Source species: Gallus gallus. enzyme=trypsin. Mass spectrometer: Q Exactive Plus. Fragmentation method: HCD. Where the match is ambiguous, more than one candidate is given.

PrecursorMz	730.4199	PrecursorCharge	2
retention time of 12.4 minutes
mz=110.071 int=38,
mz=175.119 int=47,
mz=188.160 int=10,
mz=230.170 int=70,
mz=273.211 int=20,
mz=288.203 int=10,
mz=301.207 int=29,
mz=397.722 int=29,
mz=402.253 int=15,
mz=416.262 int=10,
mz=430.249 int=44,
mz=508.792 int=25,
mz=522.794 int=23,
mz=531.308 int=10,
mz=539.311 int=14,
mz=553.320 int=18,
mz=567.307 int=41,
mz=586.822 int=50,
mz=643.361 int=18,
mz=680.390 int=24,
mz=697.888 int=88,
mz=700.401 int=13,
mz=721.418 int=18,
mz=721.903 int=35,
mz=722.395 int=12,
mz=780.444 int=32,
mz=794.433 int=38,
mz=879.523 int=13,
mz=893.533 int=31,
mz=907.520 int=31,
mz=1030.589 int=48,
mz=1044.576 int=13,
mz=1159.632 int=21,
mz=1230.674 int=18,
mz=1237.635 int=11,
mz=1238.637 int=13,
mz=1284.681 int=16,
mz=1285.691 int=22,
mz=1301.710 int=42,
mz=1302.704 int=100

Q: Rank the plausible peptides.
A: [TMT6plex]-AEHINIHQLR (firm, 99%)

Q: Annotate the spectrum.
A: 230.170 [tag ion] | 586.822 [b8++] | 1030.589 [y8] | 175.119 [y1] | 430.249 [b2] | 567.307 [b3] | 794.433 [b5] | 110.071 [imm(H)] | 721.903 [precursor-NH3++] | 780.444 [y6] | 907.520 [b6] | 893.533 [y7] | 301.207 [b1] | 397.722 [b5++] | 680.390 [b4] | 522.794 [b7++] | 1159.632 [y9] | 273.211 [a1] | 643.361 [b9++] | 553.320 [y4] | 721.418 [precursor-H2O++] | 402.253 [a2] | 539.311 [a3] | 1044.576 [b7] | 879.523 [a6] | 288.203 [y2] | 416.262 [y3]

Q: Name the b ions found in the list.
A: b1, b2, b3, b4, b5, b6, b7, b8 and b9.

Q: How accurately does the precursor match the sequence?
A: Theory gives m/z 730.4202; the error is then -0.4 ppm.

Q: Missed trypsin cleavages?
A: No.